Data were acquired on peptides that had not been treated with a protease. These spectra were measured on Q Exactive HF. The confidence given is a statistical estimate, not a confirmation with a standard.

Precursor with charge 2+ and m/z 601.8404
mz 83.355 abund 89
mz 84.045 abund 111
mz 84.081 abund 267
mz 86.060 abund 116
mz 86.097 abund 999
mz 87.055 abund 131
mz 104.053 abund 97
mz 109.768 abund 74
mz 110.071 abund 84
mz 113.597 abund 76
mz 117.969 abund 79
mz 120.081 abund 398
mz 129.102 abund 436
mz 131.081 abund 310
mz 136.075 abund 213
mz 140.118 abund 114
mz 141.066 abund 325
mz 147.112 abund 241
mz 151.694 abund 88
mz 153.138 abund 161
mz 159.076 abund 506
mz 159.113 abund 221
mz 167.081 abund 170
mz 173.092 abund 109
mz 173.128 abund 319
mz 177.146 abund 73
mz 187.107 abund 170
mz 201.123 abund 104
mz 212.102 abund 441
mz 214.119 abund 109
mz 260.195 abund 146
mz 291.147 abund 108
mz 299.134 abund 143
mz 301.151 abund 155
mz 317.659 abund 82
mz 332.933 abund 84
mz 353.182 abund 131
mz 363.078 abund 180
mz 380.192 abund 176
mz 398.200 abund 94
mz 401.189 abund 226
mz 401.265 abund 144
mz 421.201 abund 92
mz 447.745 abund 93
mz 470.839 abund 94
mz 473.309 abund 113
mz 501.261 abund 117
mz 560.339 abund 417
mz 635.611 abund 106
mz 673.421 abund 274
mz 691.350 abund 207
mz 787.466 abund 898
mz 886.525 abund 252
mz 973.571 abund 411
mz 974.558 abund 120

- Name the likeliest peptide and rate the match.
  GTASVNLSNVLK
Posterior probability: 0.99

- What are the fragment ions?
  K-17 immonium 84.081; L/I immonium 86.097; N immonium 87.055; y1-18 129.102; a2 131.081; b2-18 141.066; y1 147.112; b2 159.076; int. SV-28 159.113; int. TA 173.092; int. LS-28 173.128; int. SV 187.107; int. LS 201.123; b3-18 212.102; int. VN 214.119; y2 260.195; b4-18 299.134; int. SVN 301.151; b5-18 398.200; y4 473.309; y5 560.339; y6 673.421; y7 787.466; y8 886.525; y9 973.571

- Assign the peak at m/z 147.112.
  You are looking at y1 at m/z 147.112, which corresponds to the last residue (K), charge 1+.

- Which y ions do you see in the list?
  y1, y2, y4, y5, y6, y7, y8 and y9.